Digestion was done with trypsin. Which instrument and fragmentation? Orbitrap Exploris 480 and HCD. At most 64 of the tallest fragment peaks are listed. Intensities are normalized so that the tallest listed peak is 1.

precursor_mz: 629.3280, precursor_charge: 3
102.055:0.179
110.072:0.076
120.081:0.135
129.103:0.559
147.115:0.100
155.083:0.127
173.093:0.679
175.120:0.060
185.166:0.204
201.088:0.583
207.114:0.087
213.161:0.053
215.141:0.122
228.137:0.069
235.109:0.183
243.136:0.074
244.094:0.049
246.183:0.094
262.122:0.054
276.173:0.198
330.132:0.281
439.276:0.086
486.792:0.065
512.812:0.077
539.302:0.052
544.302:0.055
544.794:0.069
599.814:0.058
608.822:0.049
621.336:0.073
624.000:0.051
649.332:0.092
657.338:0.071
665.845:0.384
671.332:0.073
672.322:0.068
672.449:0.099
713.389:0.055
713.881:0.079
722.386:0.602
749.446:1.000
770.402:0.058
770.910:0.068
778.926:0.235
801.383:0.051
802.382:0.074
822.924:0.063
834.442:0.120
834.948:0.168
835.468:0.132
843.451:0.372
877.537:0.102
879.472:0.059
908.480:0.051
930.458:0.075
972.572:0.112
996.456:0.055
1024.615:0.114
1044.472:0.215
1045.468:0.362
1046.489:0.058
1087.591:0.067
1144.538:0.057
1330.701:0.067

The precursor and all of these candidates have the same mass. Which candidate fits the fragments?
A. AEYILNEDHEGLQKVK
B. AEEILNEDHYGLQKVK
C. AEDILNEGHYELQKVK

Answer: B
b and y ions that find a matching peak: 5 for A, 15 for B and 4 for C.

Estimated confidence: 0.99
Labelled peaks:
mz,ion
102.055,immonium E
110.072,immonium H
129.103,y1-H2O+
147.115,y1+
173.093,a2+
201.088,b2+
215.141,int EI-CO
228.137,int LN
243.136,int EI
244.094,int NE
246.183,y2+
330.132,b3+
486.792,y8++
544.302,y9++
599.814,y10-H2O++
608.822,y10++
657.338,y11-NH3++
665.845,y11++
672.449,y6+
713.389,y12-H2O++
713.881,y12-NH3++
722.386,y12++
770.402,y13-NH3++
770.910,y13-NH3++ iso1
778.926,y13++
834.442,y14-H2O++
834.948,y14-NH3++
843.451,y14++
972.572,y8+
1087.591,y9+
1330.701,y11+